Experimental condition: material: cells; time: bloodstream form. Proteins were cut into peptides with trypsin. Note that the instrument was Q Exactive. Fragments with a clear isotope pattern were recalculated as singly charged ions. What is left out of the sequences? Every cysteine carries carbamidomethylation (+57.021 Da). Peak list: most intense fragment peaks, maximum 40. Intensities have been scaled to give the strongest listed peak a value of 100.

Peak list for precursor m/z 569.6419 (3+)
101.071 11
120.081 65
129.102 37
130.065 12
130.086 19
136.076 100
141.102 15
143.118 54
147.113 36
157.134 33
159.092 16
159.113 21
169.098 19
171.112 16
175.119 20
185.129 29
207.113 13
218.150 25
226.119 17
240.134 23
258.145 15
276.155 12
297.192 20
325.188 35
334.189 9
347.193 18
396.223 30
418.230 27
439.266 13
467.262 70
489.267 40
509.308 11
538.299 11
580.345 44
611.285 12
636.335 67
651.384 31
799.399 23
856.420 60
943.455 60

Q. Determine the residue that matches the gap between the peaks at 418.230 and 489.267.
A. A gap of 71.037 fits alanine (A), residue mass 71.037.

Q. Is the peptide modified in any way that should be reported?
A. No, none.

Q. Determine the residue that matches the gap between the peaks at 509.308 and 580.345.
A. It works out to 71.037, which fits alanine (A) (residue mass 71.037).

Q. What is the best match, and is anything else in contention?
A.
#1 IAPAGVAALSGYFAAAEK (prob. 0.99)

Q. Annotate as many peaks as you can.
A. 147.113 y1, 276.155 y2, 347.193 y3, 418.230 y4, 489.267 y5, 636.335 y6, 799.399 y7, 856.420 y8, 943.455 y9, 185.129 b2, 509.308 b6, 580.345 b7, 651.384 b8, 129.102 y1-H2O, 130.086 y1-NH3, 258.145 y2-H2O, 157.134 a2, 141.102 int. AP-CO, 143.118 int. VA-CO, 169.098 int. AP, 171.112 int. VA, 226.119 int. PAG, 240.134 int. APA, 325.188 int. PAGV, 396.223 int. PAGVA, 467.262 int. PAGVAA, 120.081 imm F, 136.076 imm Y

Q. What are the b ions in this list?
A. b2, b6, b7 and b8.

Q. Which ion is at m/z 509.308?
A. The peak at m/z 509.308 belongs to b6, i.e. the first 6 residues (IAPAGV), charge 1+.

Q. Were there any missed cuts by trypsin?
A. None were missed.